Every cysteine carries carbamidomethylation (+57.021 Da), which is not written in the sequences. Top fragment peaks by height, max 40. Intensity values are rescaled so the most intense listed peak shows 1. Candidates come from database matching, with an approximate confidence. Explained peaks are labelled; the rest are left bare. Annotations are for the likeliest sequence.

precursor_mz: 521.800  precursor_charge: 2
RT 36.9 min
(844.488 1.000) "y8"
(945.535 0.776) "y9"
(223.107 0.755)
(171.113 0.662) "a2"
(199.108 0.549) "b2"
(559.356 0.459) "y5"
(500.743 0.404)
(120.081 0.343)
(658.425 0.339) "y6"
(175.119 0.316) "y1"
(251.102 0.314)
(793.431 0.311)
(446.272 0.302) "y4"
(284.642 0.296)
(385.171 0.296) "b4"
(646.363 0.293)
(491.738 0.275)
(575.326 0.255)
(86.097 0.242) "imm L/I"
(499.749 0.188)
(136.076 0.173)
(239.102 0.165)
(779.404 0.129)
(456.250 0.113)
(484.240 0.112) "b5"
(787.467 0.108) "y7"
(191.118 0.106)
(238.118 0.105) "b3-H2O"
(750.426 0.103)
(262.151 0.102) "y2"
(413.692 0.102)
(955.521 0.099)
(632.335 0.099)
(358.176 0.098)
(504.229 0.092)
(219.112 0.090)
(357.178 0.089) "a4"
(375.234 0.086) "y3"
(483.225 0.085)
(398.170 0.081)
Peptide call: PTGEVLAISR - 99%
Calculated mass: 1041.5819 Da | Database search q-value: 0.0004 | Protein match: Fructose-bisphosphate aldolase class 2 (fbaA, Q55664) | Location: 207-216 | Species: Synechocystis sp.

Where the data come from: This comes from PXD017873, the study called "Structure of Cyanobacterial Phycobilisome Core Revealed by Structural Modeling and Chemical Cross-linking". The sample derives from Synechocystis sp. PCC 6803 substr. GT-S. Sample details: treatment: BS3 chemical cross-linking. Proteolysis was carried out with trypsin. The experiment used Q Exactive HF as its mass spectrometer.